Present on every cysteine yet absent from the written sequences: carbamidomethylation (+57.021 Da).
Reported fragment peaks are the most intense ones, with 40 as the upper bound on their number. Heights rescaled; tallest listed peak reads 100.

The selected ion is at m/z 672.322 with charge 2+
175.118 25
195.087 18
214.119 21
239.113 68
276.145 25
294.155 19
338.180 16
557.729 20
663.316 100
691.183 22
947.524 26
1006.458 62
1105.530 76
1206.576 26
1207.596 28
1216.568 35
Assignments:
175.118: y1
239.113: b2
338.180: b3
663.316: p-H2O²⁺
1006.458: y9
1105.530: y10
1206.576: y11
Leading candidate: HTVVECEVAGSR [probable, 90%]
Modifications: only the fixed ones; Molecular formula: C54H90N18O20S; Monoisotopic mass: 1342.6299 Da; Matched intensity: 64%; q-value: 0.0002; Source protein: Sugar ABC transporter, ATP-binding protein (SPO0610, Q5LVT5); Species: Ruegeria pomeroyi; Observed mass: 1342.629 Da

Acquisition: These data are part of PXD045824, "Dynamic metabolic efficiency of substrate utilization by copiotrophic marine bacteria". The study's record names Alteromonas macleodii and Ruegeria pomeroyi DSS-3. Recorded for this sample: strain: DSS-3; material: cells; medium: acetate. The proteins were cleaved with trypsin. The spectra were recorded on Orbitrap Fusion.